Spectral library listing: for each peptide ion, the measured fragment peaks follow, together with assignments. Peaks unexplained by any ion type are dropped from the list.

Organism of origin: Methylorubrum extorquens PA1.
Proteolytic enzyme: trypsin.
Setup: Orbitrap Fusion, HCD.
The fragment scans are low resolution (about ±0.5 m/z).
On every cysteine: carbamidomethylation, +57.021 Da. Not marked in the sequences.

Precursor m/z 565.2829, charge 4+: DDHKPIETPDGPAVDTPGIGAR
570.41   100 (y6+)
285.77   74 (y6++)
603.28   65 (b11++)
687.44   60 (b13++)
473.41   39 (y5+)
561.18   25 (prec-H2O++++)
571.48   25 (y6+ 13C)
671.45   24 (y7+)
303.22   24 (y3+)
835.42   16 (b7+)
Conf.: 99%

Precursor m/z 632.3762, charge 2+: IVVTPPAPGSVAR
426.28   100 (y9++)
851.49   52 (y9+)
213.12   32 (b2+)
185.20   29 (a2+)
754.58   16 (y8+)
852.58   13 (y9+ 13C)
952.65   11 (y10+)
1051.66   10 (y11+)
413.29   9 (b4+)
377.89   7 (y8++)
623.38   7 (prec-H2O++)
586.47   7 (y6+)
312.19   6 (b3+)
1052.82   5 (y11+ 13C)
476.99   5 (y10++)
158.09   3 (y1-NH3+)
395.36   3 (b4-H2O+)
953.73   3 (y10+ 13C)
657.40   2 (y7+)
Conf.: 99%